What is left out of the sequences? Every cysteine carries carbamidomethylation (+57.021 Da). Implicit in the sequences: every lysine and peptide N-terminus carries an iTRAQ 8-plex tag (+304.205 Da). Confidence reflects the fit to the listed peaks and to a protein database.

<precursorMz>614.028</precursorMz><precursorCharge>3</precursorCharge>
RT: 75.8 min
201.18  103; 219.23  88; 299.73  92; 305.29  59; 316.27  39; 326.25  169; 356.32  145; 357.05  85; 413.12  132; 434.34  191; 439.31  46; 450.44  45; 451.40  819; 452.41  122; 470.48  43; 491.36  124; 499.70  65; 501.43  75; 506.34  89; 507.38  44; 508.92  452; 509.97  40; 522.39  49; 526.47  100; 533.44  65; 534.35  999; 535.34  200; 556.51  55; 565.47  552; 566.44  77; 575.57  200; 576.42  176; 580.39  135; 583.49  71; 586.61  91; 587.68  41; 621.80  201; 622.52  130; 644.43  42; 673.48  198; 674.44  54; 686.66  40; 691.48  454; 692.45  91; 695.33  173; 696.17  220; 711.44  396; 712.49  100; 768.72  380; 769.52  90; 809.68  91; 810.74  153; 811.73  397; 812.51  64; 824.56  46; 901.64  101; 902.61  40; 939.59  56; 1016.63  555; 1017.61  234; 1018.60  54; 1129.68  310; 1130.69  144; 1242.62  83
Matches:
1) EGLSPLDLLM[Oxidation]K 0.99
Mods: oxidation on M10
Chemical formula: C68[13C]14H142N18[15N]2O24S
Intensity explained: 56%
Neutral mass: 1839.062 Da
Stretches of unproven order: L3-S4, P5-L6
Ions assigned:
451.40: y1
299.73: y2(2+)
711.44: y3
356.32: y3(2+)
824.56: y4
413.12: y4(2+)
939.59: y5
470.48: y5(2+)
575.57: y7(2+)
434.34: b1
491.36: b2
691.48: b4
901.64: b6
1016.63: b7
508.92: b7(2+)
1129.68: b8
565.47: b8(2+)
621.80: b9(2+)
580.39: y2-H2O
673.48: b4-H2O
556.51: b8-H2O(2+)
686.66: b10-H2O(2+)
452.41: y1 13C
674.44: b4-H2O 13C
692.45: b4 13C
712.49: y3 13C
902.61: b6 13C
1017.61: b7 13C
1130.69: b8 13C

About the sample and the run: This one is from Rattus rattus. Conditions of this sample: material: INS-1E insulinoma cells; strain: INS-1E. Protein cleavage by trypsin. The instrument in this experiment was LTQ Orbitrap Velos; ions were fragmented by CID. Low-resolution MS/MS; allow 0.5 m/z on fragment masses.